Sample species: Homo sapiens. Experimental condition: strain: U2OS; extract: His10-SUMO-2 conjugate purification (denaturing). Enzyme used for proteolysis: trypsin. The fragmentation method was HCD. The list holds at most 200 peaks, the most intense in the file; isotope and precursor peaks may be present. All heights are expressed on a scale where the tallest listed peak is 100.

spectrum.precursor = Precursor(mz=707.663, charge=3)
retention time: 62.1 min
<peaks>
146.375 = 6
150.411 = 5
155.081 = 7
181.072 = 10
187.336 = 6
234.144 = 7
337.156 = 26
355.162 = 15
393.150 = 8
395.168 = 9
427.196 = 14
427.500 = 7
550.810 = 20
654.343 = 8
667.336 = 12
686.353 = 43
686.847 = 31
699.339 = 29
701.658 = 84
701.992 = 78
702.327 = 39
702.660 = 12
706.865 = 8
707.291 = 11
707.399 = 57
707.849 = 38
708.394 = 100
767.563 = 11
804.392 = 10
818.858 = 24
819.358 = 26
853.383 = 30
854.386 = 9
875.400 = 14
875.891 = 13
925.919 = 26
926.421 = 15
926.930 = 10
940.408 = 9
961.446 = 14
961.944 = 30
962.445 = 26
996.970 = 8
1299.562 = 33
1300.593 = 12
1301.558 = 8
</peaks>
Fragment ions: 701.658 prec-H2O+++; 701.992 prec-H2O+++ 13C; 702.327 prec-H2O+++ 13C2; 1299.562 y11; 853.383 y7; 961.944 y17++ 13C; 819.358 y14++ 13C; 925.919 y16++; 962.445 y17++ 13C2; 818.858 y14++; 355.162 b4-NH3; 926.421 y16++ 13C; 961.446 y17++; 427.196 y7++; 875.400 y15++; 702.660 prec-H2O+++ 13C3; 667.336 b7-H2O; 804.392 b8-H2O; 926.930 y16++ 13C2; 854.386 y7 13C; 940.408 y8; 996.970 y18++; 234.144 y2
Call: QAATLAEHPDFSPC(+57.02)SFQSK 0.99
Monoisotopic mass: 2119.9633 Da
Protein match: Homeobox protein Hox-A9 (HOXA9, P31269)
Location: 41-59
Neutral mass: 2119.967 Da
Order not fixed by the main ion series: A6-H8, P9-F11, P13-Q17, S18-K19